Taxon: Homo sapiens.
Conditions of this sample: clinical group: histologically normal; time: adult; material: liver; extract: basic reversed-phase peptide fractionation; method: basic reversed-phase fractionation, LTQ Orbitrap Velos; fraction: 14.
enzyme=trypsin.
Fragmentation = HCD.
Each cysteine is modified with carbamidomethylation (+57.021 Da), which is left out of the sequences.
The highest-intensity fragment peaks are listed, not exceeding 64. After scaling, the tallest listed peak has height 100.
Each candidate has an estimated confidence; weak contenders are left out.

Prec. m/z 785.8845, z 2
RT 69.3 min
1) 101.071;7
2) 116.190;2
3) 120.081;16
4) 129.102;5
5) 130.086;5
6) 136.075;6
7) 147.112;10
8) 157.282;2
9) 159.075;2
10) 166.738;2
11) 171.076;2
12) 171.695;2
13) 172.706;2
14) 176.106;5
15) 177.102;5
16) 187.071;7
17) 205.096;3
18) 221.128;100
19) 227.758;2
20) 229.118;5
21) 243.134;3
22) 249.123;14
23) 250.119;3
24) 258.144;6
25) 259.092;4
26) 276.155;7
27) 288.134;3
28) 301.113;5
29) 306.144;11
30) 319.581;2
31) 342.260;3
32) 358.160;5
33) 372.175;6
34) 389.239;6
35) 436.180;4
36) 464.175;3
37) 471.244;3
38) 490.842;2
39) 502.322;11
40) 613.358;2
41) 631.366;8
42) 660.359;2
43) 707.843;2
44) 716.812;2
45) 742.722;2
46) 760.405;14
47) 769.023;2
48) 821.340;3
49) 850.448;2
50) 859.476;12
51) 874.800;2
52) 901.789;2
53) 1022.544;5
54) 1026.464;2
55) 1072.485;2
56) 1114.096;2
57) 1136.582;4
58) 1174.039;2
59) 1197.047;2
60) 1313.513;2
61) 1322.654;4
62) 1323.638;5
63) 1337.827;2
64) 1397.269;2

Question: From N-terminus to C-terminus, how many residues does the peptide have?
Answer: Its length is 13 residues.

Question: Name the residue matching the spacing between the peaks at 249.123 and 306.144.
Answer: A difference of 57.021 is observed; it matches glycine (G), residue mass 57.021.

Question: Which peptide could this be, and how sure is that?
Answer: TFGENYVQ[+0.9840]ELLEK - 99%

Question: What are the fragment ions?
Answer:
* 120.08 = imm. F
* 129.10 = y1-H2O
* 130.09 = y1-NH3
* 136.08 = imm. Y
* 147.11 = y1
* 159.08 = int GE-CO
* 177.10 = int FG-CO
* 187.07 = int GE
* 205.10 = int FG
* 221.13 = a2
* 229.12 = int VQ[+0.9840]
* 243.13 = int EL
* 249.12 = b2
* 258.14 = y2-H2O
* 259.09 = int Q[+0.9840]E
* 276.16 = y2
* 288.13 = b3-H2O
* 301.11 = int GEN
* 306.14 = b3
* 358.16 = int VQ[+0.9840]E
* 372.18 = int Q[+0.9840]EL
* 389.24 = y3
* 464.18 = int GENY
* 471.24 = int VQ[+0.9840]EL
* 502.32 = y4
* 613.36 = y5-H2O
* 631.37 = y5
* 760.41 = y6
* 859.48 = y7
* 1022.54 = y8
* 1136.58 = y9
* 1322.65 = y11

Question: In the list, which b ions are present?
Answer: b2 and b3.

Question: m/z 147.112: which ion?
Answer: Peak m/z 147.112 -> y1: the last residue (K), charge 1+.